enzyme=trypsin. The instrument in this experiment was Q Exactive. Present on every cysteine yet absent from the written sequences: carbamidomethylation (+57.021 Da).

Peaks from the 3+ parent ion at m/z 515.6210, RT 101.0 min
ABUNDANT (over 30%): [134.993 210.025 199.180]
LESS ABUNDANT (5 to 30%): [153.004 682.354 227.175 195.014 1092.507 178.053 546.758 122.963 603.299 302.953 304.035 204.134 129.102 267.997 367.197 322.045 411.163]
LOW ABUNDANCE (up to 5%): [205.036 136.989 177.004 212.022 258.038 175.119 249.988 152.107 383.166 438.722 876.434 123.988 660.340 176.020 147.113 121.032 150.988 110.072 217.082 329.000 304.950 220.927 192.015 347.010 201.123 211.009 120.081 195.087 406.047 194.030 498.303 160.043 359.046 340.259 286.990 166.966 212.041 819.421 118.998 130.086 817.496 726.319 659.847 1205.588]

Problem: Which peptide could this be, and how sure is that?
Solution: LLLISEGHPAFYGK, 99%

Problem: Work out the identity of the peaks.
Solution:
110.072 → Imm-H
120.081 → Imm-F
129.102 → y1-H2O
130.086 → y1-NH3
147.113 → y1
199.180 → a2
204.134 → y2
227.175 → b2
340.259 → b3
367.197 → y3
411.163 → int. SEGH
438.722 → y8++
546.758 → y10++
603.299 → y11++
659.847 → y12++
682.354 → y6
819.421 → y7
876.434 → y8
1092.507 → y10
1205.588 → y11

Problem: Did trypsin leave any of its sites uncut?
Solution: No site was missed.